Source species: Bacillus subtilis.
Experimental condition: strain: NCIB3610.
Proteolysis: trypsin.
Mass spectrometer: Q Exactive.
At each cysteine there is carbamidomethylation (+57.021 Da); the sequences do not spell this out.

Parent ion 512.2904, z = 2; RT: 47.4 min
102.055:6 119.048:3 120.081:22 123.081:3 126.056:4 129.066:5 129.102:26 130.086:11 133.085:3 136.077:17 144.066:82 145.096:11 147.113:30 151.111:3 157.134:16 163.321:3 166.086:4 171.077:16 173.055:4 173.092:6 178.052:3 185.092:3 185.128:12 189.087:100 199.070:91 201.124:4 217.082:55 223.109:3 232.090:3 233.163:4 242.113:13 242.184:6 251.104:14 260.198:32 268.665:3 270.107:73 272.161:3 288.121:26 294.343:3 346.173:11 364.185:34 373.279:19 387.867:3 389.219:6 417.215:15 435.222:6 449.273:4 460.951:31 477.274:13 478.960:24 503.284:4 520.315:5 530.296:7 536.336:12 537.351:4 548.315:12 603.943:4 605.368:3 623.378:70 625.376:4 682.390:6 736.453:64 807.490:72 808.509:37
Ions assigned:
129.102  y1-H2O
130.086  y1-NH3
136.077  Imm-Y
145.096  internal TA-CO
147.113  y1
157.134  internal AL-CO
173.092  internal TA
185.128  internal AL
189.087  a2
199.070  b2-H2O
201.124  internal LS
217.082  b2
223.109  internal SY-CO
242.184  y2-H2O
251.104  internal SY
260.198  y2
270.107  b3-H2O
272.161  internal ALS
288.121  b3
364.185  internal LSY
373.279  y3
435.222  internal ALSY
477.274  internal LSYL
503.284  parent-H2O²⁺
536.336  y4
605.368  y5-H2O
623.378  y5
736.453  y6
807.490  y7
Best match: DTALSYLLK (confident)
Mods: none | Chemical formula: C47H78N10O15 | Calculated mass: 1022.5648 Da | Precursor error: +1.4 ppm | From protein: Adenylosuccinate lyase (purB, P12047) | Protein positions: 99-107 | Protein's organism: Bacillus subtilis | Peptide ends: one end was not made by the enzyme